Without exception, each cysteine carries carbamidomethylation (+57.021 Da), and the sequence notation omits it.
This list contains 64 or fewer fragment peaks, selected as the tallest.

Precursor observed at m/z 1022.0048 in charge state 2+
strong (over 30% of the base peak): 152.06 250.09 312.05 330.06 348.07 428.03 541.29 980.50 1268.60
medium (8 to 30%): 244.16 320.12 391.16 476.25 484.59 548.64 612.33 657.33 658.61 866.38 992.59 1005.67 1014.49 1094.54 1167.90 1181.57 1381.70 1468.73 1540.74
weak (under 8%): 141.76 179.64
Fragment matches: y2 (244.16) | b3 (320.12) | b4 (391.16) | y5 (541.29) | y6 (612.33) | y10 (980.50) | y11 (1094.54) | y12 (1181.57) | y13 (1268.60) | y14 (1381.70) | y15 (1468.73)
Leading candidate: GFDALASLSSNPEAAAPAEPK [99%]
Formula: C89H139N23O32; Protein's organism: Caulobacter vibrioides; Termini: one end was not made by the enzyme; Order not shown by the fragments: G1-D3, L5-A6, P12-A15, P17-E19, P20-K21

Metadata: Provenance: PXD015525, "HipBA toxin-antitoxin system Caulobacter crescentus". Organism: Caulobacter vibrioides NA1000. The study examines three hipBA toxin-antitoxin modules in Caulobacter crescentus and their role in antibiotic persistence and phosphorylation of aminoacyl-tRNA synthetases. These runs are an initial phosphoproteome of unstressed wild-type NA1000 in exponential growth, analysed as strong cation exchange fractions enriched for phosphopeptides. Recorded for this sample: strain: NA1000; material: cells; genotype: wild type; time: exponential phase; medium: PYE; extract: SCX fraction, IMAC phosphopeptide enrichment. Peptides were produced with trypsin as the protease. Fragmentation: HCD; instrument: Q Exactive.